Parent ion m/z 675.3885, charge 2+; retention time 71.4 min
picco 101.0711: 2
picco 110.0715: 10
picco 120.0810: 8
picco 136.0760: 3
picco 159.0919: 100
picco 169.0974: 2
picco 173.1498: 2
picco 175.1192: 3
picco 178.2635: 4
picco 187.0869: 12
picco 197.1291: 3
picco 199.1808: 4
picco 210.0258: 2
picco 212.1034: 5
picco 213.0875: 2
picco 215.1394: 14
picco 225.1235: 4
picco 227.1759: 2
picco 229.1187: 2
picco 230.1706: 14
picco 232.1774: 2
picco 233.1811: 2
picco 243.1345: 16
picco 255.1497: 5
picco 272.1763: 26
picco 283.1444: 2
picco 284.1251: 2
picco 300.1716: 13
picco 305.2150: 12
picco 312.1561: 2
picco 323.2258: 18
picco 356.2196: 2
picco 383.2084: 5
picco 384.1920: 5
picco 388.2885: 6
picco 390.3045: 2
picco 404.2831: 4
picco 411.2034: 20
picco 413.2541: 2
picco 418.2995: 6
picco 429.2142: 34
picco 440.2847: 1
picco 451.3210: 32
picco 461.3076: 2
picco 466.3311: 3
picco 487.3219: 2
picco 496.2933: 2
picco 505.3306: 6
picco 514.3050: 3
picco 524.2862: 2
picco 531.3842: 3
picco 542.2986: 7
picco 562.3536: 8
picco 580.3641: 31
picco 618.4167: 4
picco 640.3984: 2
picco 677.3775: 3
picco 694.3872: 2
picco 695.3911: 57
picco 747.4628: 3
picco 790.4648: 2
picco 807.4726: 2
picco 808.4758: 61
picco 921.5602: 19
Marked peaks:
- y1 +K(+304.21), 451.3210
- y2 +E, 580.3641
- y3 +D, 695.3911
- y4 +I, 808.4758
- y5 +I, 921.5602
- b2 +EL, 243.1345
- b3 +W, 429.2142
- b4 +I, 542.2986
- y2-H2O, 562.3536
- y3-H2O, 677.3775
- y4-H2O, 790.4648
- b2-H2O, 225.1235
- b3-H2O, 411.2034
- b4-H2O, 524.2862
- a2, 215.1394
- a4, 514.3050
- II-CO internal, 199.1808
- II internal, 227.1759
- ID internal, 229.1187
- LW-CO internal, 272.1763
- LW internal, 300.1716
- LWI internal, 413.2541
- Imm-W, 159.0919
- cleaved tag, 305.2150
Call: ELWIIDEK(+304.21)
Certainty: confident, 99%
Mods: a TMTpro tag on K8 | Chemical formula: C57[13C]7H101N11[15N]2O18 | Theoretical neutral mass: 1348.7563 Da | Matched intensity: 74% | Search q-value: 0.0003 | Protein match: Electron transfer flavoprotein-ubiquinone oxidoreductase, mitochondrial (Etfdh, Q921G7) | Neutral mass: 1348.762 Da | Order not shown by the fragments: E1-L2

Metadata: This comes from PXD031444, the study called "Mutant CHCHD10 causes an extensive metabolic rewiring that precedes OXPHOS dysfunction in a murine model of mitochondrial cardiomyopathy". organism=Mus musculus. Experimental condition: material: heart. The digestion used trypsin. Peptides were fragmented with HCD and the spectra were recorded on Orbitrap Fusion Lumos.